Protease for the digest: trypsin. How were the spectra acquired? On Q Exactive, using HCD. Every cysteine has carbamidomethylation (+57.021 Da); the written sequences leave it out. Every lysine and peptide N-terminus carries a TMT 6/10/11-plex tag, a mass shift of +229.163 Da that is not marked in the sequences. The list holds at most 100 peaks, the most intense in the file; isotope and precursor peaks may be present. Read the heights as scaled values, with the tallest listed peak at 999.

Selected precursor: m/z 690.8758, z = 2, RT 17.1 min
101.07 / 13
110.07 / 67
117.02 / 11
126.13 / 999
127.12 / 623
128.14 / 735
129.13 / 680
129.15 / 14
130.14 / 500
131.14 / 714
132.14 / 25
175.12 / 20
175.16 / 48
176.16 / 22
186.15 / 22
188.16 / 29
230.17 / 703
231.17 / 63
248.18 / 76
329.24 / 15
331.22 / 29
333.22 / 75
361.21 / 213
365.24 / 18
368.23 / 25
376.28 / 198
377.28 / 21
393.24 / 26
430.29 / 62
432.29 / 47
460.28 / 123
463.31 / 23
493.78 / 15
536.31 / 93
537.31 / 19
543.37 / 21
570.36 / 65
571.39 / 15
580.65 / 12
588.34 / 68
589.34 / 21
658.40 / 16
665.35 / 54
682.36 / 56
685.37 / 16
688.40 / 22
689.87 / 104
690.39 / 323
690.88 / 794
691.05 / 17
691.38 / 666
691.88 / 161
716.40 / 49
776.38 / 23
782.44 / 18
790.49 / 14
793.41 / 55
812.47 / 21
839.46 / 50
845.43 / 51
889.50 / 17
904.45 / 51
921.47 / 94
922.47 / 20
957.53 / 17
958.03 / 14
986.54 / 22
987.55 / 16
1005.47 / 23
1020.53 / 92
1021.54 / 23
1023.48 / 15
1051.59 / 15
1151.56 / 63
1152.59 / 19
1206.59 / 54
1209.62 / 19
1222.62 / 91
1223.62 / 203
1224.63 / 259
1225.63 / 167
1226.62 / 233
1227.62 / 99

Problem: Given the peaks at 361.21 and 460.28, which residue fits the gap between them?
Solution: The gap equals 99.07 and corresponds to valine (V), which has a residue mass of 99.07.

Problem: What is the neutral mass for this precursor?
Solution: 1379.737 Da, the result of (m/z minus 1.00728) times 2.

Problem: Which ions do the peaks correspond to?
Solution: 376.28 = y1, 536.31 = y2, 665.35 = y3, 793.41 = y4, 921.47 = y5, 1020.53 = y6, 361.21 = b1, 460.28 = b2, 588.34 = b3, 716.40 = b4, 845.43 = b5, 1005.47 = b6, 776.38 = y4-NH3, 904.45 = y5-NH3, 333.22 = a1, 432.29 = a2, 688.40 = a4, 682.36 = precursor-NH3^2, 690.88 = precursor^2, 101.07 = imm Q, 230.17 = tag ion, 126.13 = reporter ion, 127.12 = reporter ion, 128.14 = reporter ion, 129.13 = reporter ion, 130.14 = reporter ion, 131.14 = reporter ion, 132.14 = reporter ion iso1, 231.17 = tag ion iso1, 377.28 = y1 iso1, 537.31 = y2 iso1, 589.34 = b3 iso1, 922.47 = y5 iso1, 1021.54 = y6 iso1

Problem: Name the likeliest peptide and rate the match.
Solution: MVQQECK (almost certain, 99%)
Another precursor seems to contribute: TVIGPDGHK/2 at m/z 691.42, with 430.29 = b2, 543.37 = b3, 782.44 = y5, 812.47 = b6, 839.46 = y6